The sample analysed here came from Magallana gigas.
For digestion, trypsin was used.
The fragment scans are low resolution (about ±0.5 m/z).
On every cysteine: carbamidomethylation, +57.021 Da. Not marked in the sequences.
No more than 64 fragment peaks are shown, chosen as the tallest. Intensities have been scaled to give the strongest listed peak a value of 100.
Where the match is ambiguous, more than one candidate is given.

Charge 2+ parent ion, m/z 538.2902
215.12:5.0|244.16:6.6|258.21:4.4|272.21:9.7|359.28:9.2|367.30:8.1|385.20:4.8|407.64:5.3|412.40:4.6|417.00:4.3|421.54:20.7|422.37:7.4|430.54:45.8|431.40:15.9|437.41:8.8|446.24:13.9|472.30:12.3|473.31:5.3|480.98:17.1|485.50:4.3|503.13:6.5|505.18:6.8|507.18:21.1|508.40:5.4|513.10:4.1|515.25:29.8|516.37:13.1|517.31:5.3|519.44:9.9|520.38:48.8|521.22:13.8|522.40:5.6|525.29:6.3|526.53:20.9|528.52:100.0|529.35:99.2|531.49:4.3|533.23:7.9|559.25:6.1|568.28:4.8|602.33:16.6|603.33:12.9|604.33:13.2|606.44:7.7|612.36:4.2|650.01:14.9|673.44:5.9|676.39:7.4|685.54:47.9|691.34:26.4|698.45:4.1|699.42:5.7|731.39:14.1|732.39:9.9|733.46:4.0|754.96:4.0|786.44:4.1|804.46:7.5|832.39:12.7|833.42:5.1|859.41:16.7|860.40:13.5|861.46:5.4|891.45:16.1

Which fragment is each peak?
y3+ +SPR at 359.28; y4+ +S at 446.24; y5+ +S at 533.23; y6+ +A at 604.33; y7+ +S at 691.34; y9+ +SI at 891.45; b4+ at 385.20; b5+ +S at 472.30; y5-H2O+ at 515.25; y9-H2O++ at 437.41; b4-H2O+ at 367.30; b6-H2O+ at 525.29; b7-H2O+ at 612.36; b8-H2O+ at 699.42; a3+ at 244.16; a7+ at 602.33; y2+ or b3+ at 272.21; b5+ 13C at 473.31; y5-H2O+ 13C at 516.37

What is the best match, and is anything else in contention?
ALSISASSSPR
Certainty: 0.99

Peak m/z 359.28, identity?
The peak at m/z 359.28 belongs to y3+, i.e. the last 3 residues (SPR), charge 1+.

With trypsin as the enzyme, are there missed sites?
The peptide contains none.

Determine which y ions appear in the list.
y3, y4, y5, y6, y7 and y9.

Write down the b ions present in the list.
b4 and b5.